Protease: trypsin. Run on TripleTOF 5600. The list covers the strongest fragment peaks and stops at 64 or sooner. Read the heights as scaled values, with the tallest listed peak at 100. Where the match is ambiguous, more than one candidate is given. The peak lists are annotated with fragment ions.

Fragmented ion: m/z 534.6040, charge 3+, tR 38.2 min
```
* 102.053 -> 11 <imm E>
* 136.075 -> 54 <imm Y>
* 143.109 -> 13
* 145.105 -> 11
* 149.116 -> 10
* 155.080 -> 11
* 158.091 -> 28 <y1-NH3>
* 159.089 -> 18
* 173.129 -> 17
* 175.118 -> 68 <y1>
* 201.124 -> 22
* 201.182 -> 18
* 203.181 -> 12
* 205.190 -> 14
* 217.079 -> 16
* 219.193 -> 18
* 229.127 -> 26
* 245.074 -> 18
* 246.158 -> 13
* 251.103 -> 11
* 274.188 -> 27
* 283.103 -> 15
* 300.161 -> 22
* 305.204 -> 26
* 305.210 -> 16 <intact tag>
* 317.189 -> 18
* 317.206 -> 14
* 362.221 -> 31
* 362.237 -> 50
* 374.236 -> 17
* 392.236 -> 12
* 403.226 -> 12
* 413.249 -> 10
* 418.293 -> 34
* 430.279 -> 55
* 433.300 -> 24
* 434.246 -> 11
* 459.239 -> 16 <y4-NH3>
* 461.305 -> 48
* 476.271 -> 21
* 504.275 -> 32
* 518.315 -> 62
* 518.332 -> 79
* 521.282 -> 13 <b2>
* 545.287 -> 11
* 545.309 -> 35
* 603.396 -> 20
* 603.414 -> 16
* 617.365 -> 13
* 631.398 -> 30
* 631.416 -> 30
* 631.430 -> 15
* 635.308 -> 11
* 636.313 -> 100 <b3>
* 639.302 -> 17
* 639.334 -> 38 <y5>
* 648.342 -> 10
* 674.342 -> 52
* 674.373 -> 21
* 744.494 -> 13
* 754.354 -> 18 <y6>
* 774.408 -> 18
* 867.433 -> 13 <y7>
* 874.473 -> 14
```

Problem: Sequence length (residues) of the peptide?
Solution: Peptide length = 11 residues.

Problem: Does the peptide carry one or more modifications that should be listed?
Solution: Yes, this peptide has an iTRAQ 8-plex tag on the N-terminus.

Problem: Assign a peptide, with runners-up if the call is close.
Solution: [iTRAQ8plex]-SEDVLDYGPFR
Chance of being right: 0.99
Close rivals: n/a

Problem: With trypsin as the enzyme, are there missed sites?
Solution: There are none.

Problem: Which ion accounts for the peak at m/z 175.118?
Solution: The peak at m/z 175.118 is y1: the last residue (R), charge 1+.

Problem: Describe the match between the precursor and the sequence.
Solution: From the calculated m/z, 534.6086, an error of -8.6 ppm follows.